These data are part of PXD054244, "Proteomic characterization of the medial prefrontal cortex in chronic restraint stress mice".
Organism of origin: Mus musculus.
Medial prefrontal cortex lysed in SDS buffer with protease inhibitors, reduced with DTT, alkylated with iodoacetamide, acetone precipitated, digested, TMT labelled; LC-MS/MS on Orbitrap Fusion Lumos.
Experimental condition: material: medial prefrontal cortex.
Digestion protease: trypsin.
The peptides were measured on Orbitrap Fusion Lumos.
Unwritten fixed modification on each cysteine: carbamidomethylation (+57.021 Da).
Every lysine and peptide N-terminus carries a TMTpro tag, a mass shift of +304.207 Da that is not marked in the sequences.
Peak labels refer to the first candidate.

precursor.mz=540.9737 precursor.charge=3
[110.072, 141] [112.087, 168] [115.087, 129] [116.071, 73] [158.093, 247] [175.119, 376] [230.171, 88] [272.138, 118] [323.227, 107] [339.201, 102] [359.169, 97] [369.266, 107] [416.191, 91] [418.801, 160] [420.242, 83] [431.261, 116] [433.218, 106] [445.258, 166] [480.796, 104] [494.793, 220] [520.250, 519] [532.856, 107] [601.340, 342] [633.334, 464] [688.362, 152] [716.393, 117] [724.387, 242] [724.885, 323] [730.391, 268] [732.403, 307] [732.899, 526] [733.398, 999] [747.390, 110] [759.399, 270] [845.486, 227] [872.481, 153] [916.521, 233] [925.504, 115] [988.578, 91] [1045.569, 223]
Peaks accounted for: y1 +R = 175.119, y5 = 433.218, y6 +S = 520.250, y7 +I = 633.334, y8 +V = 732.403, y9 +L = 845.486, y10 +A = 916.521, y11 +E = 1045.569, y12++ +R = 601.340, b1 +D = 420.242, b5++ = 445.258, b6 +V = 988.578, b6++ = 494.793, y1-NH3 = 158.093, y3-NH3 = 272.138, y4-NH3 = 359.169, y5-NH3 = 416.191, b3-NH3 = 688.362, b4-NH3 = 759.399, b5-NH3 = 872.481, immonium R-NH3 = 112.087
Proposed sequence: DREALVISGSGGR
P(correct): 99%
Error: +4.7 ppm
Bond coverage: 9 of 12